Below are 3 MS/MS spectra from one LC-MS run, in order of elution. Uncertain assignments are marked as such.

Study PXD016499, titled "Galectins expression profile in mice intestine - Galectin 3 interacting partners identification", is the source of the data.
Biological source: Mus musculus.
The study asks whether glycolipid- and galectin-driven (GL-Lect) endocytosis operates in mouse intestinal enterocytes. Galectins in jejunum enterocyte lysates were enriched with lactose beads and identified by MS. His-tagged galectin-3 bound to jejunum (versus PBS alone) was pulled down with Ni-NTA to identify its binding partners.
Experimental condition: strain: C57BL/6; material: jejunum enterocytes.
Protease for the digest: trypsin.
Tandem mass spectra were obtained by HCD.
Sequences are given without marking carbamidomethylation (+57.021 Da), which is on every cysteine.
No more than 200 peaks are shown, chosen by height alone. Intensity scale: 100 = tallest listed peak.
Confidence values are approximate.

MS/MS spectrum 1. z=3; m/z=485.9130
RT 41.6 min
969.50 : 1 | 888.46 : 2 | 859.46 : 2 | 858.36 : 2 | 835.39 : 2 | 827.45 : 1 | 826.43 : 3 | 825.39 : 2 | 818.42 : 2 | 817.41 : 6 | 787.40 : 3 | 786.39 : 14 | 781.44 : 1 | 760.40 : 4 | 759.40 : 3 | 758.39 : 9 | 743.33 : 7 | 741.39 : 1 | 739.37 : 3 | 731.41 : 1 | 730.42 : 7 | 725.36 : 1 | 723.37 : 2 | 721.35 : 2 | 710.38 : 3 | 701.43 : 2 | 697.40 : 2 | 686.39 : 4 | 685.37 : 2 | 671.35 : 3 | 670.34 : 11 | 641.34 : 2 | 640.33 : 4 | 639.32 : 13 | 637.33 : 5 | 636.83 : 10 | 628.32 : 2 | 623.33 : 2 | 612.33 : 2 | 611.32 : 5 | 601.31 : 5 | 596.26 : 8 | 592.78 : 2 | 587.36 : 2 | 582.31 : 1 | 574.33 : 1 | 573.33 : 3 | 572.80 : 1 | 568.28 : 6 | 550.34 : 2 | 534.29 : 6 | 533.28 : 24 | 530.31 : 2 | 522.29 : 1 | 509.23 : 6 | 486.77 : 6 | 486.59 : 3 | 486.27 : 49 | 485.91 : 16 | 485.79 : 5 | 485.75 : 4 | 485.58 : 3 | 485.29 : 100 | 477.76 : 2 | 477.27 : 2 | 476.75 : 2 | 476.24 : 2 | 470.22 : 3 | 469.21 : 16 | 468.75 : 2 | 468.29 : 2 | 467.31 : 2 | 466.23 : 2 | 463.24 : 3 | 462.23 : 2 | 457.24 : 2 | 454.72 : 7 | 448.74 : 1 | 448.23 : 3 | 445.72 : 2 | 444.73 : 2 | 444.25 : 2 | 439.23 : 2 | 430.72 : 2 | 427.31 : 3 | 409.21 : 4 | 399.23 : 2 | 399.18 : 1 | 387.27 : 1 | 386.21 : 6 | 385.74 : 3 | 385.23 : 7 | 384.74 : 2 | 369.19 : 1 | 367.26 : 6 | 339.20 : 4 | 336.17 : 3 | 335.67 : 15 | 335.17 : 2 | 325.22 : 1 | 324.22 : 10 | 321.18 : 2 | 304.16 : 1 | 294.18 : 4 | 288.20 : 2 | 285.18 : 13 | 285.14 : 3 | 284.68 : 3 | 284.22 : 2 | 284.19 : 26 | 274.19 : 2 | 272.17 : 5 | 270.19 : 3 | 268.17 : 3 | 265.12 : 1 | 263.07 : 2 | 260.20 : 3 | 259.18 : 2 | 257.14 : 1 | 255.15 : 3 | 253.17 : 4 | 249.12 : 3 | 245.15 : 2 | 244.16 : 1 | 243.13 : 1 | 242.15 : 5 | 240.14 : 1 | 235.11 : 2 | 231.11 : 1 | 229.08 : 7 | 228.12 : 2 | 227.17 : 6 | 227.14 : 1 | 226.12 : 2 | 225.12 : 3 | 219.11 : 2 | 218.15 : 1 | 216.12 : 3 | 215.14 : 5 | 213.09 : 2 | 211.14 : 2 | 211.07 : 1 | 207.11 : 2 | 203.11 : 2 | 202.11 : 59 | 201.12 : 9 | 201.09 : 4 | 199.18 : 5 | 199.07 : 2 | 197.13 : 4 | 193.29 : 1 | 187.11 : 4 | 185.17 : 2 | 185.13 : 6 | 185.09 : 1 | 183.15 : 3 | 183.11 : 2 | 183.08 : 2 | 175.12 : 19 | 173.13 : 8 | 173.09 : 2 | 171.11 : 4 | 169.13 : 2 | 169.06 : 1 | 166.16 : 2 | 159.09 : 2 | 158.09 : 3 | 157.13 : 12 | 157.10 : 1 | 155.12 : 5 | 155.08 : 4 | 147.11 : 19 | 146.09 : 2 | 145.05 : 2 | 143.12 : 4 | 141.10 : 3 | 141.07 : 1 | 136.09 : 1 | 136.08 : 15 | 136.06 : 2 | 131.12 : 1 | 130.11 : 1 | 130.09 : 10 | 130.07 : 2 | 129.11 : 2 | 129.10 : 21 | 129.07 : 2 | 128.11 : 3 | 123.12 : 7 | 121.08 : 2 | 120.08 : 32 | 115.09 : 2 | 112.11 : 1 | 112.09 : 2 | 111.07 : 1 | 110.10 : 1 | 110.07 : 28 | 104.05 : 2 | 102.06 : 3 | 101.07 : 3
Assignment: (+26.02)-RGNDVAFHFNPR (prob. 0.60)
Peak identities:
110.07 → Imm-H
111.07 → Imm-H M+1
112.09 → Imm-R-NH3
120.08 → Imm-F
121.08 → Imm-F M+1
129.11 → Imm-R
158.09 → y1-NH3
175.12 → y1
235.11 → b4++
255.15 → y2-NH3
272.17 → y2
335.67 → y5++
336.17 → y5++ M+1
369.19 → y3-NH3
386.21 → y3
399.18 → int HFN
409.21 → y6++
462.23 → b8++
469.21 → b4
470.22 → b4 M+1
485.91 → parent+++
533.28 → y4
534.29 → y4 M+1
568.28 → b5
592.78 → b10++
611.32 → a6
639.32 → b6
670.34 → y5
671.35 → y5 M+1
758.39 → a7
786.39 → b7
817.41 → y6
888.46 → y7

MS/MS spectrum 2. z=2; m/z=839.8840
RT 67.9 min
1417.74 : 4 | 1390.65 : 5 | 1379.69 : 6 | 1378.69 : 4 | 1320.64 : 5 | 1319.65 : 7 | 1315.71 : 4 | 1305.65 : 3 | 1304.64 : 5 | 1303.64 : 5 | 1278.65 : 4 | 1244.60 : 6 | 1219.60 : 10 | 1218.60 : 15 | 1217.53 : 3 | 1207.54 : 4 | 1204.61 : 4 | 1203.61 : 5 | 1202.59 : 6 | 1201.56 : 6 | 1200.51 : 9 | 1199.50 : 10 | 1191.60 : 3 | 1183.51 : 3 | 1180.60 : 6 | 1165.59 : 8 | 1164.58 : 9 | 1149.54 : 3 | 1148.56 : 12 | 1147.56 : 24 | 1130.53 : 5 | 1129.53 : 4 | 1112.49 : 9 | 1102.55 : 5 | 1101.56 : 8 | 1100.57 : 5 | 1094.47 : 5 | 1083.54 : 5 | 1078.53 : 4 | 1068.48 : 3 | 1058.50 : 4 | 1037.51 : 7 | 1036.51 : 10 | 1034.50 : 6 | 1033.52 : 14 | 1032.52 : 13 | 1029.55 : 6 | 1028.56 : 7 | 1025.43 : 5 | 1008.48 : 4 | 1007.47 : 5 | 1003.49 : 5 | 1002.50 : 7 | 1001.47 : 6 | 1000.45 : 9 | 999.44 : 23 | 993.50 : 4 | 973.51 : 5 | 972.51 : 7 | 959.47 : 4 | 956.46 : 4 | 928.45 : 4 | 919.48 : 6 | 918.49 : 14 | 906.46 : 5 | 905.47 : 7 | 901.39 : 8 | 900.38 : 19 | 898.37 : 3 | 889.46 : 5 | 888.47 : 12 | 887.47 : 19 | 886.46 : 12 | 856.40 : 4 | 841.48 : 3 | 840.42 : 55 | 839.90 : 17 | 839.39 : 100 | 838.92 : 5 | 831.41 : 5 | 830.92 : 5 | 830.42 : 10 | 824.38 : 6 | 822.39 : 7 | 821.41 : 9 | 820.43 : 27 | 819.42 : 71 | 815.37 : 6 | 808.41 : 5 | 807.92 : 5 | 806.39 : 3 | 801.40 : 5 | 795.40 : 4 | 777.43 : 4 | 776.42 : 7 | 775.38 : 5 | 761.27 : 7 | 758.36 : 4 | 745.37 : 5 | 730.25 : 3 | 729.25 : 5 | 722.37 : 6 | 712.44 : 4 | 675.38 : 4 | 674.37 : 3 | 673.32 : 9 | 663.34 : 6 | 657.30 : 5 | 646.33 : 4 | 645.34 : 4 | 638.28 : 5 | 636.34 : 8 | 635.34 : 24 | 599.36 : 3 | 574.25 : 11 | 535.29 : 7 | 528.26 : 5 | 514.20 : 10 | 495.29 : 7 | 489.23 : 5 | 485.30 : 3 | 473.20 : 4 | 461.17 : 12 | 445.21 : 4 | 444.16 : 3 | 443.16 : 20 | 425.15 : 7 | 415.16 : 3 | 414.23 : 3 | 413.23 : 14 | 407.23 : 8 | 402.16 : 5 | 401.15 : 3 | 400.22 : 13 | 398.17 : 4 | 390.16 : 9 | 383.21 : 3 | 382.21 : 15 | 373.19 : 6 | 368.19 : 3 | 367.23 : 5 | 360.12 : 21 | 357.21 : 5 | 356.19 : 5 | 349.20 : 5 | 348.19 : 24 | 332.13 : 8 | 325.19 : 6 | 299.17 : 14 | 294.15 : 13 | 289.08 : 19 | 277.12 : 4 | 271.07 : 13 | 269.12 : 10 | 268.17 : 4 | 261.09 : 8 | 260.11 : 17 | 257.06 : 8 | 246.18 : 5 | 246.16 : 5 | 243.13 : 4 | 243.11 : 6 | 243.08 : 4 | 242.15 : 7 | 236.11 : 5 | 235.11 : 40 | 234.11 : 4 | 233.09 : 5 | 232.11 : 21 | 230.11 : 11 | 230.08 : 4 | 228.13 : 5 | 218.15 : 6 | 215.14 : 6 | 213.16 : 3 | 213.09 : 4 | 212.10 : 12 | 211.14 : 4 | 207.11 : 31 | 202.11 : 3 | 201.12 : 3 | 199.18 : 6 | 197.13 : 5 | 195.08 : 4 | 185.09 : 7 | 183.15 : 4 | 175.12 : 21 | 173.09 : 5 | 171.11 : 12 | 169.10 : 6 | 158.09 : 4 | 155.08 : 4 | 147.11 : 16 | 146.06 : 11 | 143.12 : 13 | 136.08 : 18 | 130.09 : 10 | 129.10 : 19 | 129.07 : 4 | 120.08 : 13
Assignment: (+42.01)-MDATANDVPSPYEVK (prob. 0.85)
Precursor error: -1.3 ppm
Species: Mus musculus
Order taken from the database: M1-D2, P11-E13
Peak identities:
129.10 → y1-H2O
130.09 → y1-NH3
136.08 → Imm-Y
146.06 → a1
147.11 → y1
246.18 → y2
271.07 → b2-H2O
289.08 → b2
332.13 → a3
357.21 → y3-H2O
360.12 → b3
390.16 → int PYE
402.16 → int TAND
443.16 → b4-H2O
445.21 → int PSPY
461.17 → b4
489.23 → int PYEV
514.20 → b5-H2O
574.25 → int PSPYE
635.34 → y5
636.34 → y5 M+1
722.37 → y6
761.27 → b7
819.42 → y7
820.43 → y7 M+1
918.49 → y8
1033.52 → y9
1130.53 → y10-NH3
1147.56 → y10
1148.56 → y10 M+1
1218.60 → y11
1219.60 → y11 M+1
1319.65 → y12
1320.64 → y12 M+1

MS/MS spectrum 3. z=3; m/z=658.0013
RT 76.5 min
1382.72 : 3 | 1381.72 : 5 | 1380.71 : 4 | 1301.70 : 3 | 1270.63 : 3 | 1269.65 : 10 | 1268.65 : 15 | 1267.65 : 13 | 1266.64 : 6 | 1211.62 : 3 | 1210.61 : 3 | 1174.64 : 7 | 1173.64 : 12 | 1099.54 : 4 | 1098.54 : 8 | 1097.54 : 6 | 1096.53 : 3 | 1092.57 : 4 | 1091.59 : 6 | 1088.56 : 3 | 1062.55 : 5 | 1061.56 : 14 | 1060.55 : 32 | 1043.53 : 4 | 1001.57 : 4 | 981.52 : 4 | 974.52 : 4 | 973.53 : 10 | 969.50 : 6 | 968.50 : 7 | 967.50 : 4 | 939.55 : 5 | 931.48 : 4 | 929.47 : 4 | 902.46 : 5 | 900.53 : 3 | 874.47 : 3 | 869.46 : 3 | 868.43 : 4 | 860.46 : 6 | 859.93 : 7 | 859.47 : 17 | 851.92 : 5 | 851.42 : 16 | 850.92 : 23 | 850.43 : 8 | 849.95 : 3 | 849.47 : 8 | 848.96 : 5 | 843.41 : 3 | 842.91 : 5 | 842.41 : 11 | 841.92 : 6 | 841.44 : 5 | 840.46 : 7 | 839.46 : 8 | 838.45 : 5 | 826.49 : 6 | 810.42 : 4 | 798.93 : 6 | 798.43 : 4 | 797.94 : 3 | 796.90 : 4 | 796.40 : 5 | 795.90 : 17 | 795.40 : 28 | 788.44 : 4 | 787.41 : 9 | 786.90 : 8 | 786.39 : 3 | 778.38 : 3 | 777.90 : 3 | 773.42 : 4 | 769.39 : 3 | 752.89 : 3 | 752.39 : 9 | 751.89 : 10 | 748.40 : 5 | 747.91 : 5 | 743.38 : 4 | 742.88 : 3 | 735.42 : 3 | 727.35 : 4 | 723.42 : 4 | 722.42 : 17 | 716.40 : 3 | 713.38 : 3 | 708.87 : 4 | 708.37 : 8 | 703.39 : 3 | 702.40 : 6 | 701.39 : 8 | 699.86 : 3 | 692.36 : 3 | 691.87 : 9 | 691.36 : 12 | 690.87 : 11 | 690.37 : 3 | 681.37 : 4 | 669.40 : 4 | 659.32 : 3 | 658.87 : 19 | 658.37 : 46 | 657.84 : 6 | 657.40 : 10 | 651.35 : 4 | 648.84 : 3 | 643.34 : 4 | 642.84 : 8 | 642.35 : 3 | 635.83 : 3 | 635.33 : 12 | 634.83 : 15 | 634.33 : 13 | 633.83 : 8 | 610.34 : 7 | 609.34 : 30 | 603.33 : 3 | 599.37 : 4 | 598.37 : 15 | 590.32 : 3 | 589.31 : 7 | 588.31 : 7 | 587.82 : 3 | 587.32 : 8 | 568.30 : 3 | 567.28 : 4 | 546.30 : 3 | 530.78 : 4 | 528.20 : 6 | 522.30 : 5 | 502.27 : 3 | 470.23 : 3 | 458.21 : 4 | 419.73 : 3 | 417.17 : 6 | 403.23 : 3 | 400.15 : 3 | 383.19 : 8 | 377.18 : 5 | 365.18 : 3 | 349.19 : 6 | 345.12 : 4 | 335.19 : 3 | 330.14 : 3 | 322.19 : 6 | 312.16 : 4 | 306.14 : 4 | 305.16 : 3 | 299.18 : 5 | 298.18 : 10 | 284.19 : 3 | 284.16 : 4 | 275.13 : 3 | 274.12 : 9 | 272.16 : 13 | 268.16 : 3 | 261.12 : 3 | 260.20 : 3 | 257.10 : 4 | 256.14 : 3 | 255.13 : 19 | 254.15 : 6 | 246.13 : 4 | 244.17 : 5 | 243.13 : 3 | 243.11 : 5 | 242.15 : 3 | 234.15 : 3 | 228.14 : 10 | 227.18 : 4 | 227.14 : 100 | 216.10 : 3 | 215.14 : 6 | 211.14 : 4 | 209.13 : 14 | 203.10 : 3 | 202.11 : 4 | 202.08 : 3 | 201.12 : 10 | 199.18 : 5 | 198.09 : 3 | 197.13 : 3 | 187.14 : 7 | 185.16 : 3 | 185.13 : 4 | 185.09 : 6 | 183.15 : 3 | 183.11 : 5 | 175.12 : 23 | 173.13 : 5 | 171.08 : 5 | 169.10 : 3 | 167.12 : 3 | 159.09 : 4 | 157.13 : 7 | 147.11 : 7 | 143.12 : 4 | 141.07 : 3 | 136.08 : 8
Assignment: (+26.02)-DLQSSNQLSNHISSLFR (prob. 0.85)
Precursor error: +0.5 ppm
Order taken from the database: D1-L2, S14-L15
Peak identities:
173.13 → int LS-CO
175.12 → y1
183.11 → int LS-H2O
198.09 → int QS-H2O
201.12 → int LS
216.10 → int QS
227.14 → a2
228.14 → a2 M+1
242.15 → int LQ
243.11 → int NQ
255.13 → b2
256.14 → b2 M+1
305.16 → y2-NH3
322.19 → y2
330.14 → int SNQ
365.18 → b3-H2O
383.19 → b3
417.17 → int QSSN
470.23 → b4
522.30 → y4
530.78 → y9++
587.32 → y10++
587.82 → y10++ M+1
609.34 → y5
610.34 → y5 M+1
642.35 → y11-H2O++
642.84 → y11-NH3++
643.34 → y11-NH3++ M+1
651.35 → y11++
699.86 → y12-NH3++
708.37 → y12++
708.87 → y12++ M+1
722.42 → y6
723.42 → y6 M+1
742.88 → y13-H2O++
743.38 → y13-NH3++
751.89 → y13++
752.39 → y13++ M+1
752.89 → y13++ M+2
786.39 → y14-H2O++
786.90 → y14-NH3++
795.40 → y14++
795.90 → y14++ M+1
796.40 → y14++ M+2
796.90 → y14++ M+3
850.43 → y15-H2O++
850.92 → y15-NH3++
851.42 → y15-NH3++ M+1
851.92 → y15-NH3++ M+2
859.47 → y7
973.53 → y8
1043.53 → y9-NH3
1060.55 → y9
1061.56 → y9 M+1
1173.64 → y10
1174.64 → y10 M+1
1301.70 → y11